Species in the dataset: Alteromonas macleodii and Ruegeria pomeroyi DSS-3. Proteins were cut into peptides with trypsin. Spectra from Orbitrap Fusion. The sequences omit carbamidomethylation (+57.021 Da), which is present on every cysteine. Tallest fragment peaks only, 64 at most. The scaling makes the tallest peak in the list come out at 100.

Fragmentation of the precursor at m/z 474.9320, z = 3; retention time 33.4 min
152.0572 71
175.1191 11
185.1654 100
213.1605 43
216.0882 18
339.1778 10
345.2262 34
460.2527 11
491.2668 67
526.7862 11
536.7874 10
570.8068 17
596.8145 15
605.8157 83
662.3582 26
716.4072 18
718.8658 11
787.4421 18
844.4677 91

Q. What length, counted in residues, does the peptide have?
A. 15 amino acid residues.

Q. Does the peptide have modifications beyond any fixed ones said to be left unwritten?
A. None to report.

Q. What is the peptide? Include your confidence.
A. VLASAHGAAGKDVAR
Match probability: 99%
Could also be: nothing close

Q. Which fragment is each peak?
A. y1 (175.12); y3 (345.23); y4 (460.25); y7 (716.41); y8 (787.44); y9 (844.47); y10²⁺ (491.27); y11²⁺ (526.79); y13²⁺ (605.82); y14²⁺ (662.36); b2 (213.16); y13-H2O²⁺ (596.81); a2 (185.17)

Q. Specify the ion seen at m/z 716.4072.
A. m/z 716.4072 is due to y7, that is, the last 7 residues (AGKDVAR), charge 1+.

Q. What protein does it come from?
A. C4-dicarboxylate transport sensor protein DctB (SPO2630, Q5LQ66, Ruegeria pomeroyi), residues 105 to 119.